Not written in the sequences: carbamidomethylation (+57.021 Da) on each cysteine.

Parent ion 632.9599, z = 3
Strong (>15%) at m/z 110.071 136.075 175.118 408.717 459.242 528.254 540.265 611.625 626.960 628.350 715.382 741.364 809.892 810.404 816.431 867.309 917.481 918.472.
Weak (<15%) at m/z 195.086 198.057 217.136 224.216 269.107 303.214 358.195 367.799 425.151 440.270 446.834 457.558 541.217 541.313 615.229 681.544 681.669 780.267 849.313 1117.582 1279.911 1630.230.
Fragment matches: y1 +R = 175.12, y2 +K = 303.21, y3 +H = 440.27, y4 +T = 541.31, y5 +S = 628.35, y6 +S = 715.38, y6^2 = 358.20, y7 +T = 816.43, y7^2 = 408.72, y8 +T = 917.48, y8^2 = 459.24, y10 +SL = 1117.58, y14^2 = 741.36, y15^2 +H = 809.89, y15^3 = 540.27, b7 = 780.27, b8 +S = 867.31, b10^2 +LT = 541.22, b8-H2O = 849.31, b8-H2O^2 = 425.15, p-CH4SO^3 = 611.63, p-H2O^3 = 626.96, internal-HG = 195.09, internal-MH = 269.11, immonium H = 110.07, immonium Y = 136.08
Top candidate: M[+15.9949]MHGGSYSLTTSSTHKR
Match confidence: 75%
Other possibilities: MM[+15.9949]HGGSYSLTTSSTHKR, probability 25%
Too few site-determining ions to place the modification firmly.
Protein match: Ras-related protein Rab-40B (RAB40B, Q12829)
Residues: 235-251
Measured neutral mass: 1895.858 Da

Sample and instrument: The biological material was derived from Homo sapiens. Protein digestion was performed with trypsin. Dissociation method: HCD.